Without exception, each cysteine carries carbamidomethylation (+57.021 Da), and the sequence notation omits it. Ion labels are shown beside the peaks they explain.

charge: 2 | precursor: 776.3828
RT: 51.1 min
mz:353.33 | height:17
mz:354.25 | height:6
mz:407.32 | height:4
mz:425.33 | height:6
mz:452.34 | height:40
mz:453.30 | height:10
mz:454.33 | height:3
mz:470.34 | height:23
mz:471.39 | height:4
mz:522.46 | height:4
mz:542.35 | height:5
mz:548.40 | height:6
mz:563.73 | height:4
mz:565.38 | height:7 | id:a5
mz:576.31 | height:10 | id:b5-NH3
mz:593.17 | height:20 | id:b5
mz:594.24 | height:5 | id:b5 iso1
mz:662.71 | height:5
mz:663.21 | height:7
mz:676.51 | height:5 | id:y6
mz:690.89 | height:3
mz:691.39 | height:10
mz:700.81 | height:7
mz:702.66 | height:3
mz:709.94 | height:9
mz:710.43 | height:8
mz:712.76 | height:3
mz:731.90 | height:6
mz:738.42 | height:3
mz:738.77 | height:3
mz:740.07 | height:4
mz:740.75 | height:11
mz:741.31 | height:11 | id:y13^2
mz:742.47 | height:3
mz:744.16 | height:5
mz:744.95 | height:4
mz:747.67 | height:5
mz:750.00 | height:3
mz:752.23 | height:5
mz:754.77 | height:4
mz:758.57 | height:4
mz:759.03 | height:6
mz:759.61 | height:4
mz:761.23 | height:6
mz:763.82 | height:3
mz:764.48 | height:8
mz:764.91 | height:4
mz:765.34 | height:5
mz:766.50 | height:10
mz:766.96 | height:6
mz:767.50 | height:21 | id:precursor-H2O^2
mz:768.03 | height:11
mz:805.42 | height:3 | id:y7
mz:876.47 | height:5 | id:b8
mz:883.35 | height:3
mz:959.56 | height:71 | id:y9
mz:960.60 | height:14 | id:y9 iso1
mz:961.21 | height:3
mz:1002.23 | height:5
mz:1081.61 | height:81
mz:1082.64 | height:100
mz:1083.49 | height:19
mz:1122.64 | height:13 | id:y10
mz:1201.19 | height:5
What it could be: {"APNFYPGEPMSLTK": "90%"}
Modifications: none; Intensity explained: 26%; Backbone bonds with an ion: 5 of 13; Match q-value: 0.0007; Observed mass: 1550.751 Da

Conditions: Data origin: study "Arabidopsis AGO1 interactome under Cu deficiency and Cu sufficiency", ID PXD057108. Species of origin: Arabidopsis thaliana. Recorded for this sample: strain: Col-0; material: seedlings; time: 12 days growth; extract: Strep-Tactin affinity purification of TST-AGO1 complexes. The proteins were cleaved with trypsin. Fragmentation by CID; spectra measured on Orbitrap Fusion. Low-resolution MS/MS; allow 0.5 m/z on fragment masses.